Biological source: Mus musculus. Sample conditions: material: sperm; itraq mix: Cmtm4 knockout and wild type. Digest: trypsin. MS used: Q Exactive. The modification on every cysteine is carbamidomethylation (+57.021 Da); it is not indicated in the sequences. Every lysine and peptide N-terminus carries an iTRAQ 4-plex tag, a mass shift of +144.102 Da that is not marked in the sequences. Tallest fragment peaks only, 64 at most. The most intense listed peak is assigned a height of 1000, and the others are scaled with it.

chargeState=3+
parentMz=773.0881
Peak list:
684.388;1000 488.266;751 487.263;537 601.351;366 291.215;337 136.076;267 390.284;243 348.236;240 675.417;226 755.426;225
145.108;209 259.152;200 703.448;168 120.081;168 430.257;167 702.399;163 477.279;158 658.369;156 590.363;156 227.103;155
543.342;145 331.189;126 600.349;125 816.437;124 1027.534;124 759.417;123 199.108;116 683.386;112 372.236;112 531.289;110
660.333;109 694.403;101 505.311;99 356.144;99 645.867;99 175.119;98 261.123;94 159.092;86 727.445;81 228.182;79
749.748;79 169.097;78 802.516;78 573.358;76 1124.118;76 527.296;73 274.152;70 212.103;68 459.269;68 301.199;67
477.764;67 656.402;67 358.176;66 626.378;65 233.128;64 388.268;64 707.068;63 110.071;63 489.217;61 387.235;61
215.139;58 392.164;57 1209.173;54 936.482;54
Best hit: WVLTDGPNPPYMVLLEGK [0.99]
Modified residues: only the fixed ones; Intensity explained: 30%; Source protein: Nicastrin (Ncstn, P57716); Measured neutral mass: 2316.242 Da
What each peak is: 291.22 (y_1), 136.08 (imm Y), 348.24 (y_2), 145.11 (cleaved tag), 703.45 (y_5), 430.26 (b_2), 477.28 (y_3), 590.36 (y_4), 543.34 (b_3), 331.19 (b_1), 816.44 (b_6), 1027.53 (b_8), 759.42 (b_5), 645.87 (y_10(2+)), 159.09 (imm W), 802.52 (y_6), 459.27 (y_3-H2O), 358.18 (int PPY), 626.38 (b_4-H2O), 489.22 (int PPYM), 392.16 (int PYM)